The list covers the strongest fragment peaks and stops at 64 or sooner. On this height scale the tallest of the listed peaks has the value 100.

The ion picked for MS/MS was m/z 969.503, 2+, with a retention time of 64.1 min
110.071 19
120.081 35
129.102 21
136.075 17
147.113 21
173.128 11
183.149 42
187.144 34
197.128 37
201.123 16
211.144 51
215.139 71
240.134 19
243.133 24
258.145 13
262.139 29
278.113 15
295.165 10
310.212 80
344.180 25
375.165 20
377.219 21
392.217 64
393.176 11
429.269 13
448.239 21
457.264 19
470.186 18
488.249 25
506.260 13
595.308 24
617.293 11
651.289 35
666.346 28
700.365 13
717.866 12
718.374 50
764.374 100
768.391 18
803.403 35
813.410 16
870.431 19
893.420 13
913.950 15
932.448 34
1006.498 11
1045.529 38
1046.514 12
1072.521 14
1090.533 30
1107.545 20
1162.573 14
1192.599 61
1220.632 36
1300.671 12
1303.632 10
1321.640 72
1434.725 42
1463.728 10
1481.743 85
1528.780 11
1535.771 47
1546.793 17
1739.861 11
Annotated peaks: 110.071 is H immonium, 136.075 is Y immonium, 187.144 is a2, 197.128 is b2-H2O, 215.139 is b2, 295.165 is y2, 310.212 is b3-H2O, 344.180 is int TLE, 392.217 is y3, 429.269 is a4, 457.264 is b4, 651.289 is int PGDMIH, 700.365 is y7-H2O, 718.374 is y7, 1107.545 is b10, 1220.632 is b11, 1463.728 is y14-H2O, 1481.743 is y14, 1528.780 is b15-H2O, 1546.793 is b15
Proposed peptide: ITLEPGDMIHIPAGTPLY (90%)
PTMs: none | Formula: C89H140N20O26S | Bond coverage: 6 of 17 | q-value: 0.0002 | Neutral mass: 1936.991 Da | Specificity: one end was not made by the enzyme | Residues the ladder does not order: I1-T2, L3-E4, P5-H10, P12-T15, L17-Y18

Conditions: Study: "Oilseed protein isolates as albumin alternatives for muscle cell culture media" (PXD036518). Conditions of this sample: organism: Glycine max; material: soybean protein isolate; extract: alkaline extraction, acid precipitation, soluble at pH 7.2, ultrafiltration 3 kDa. Protease for the digest: trypsin. Instrument used: Orbitrap Exploris 480. Fragmentation used: HCD.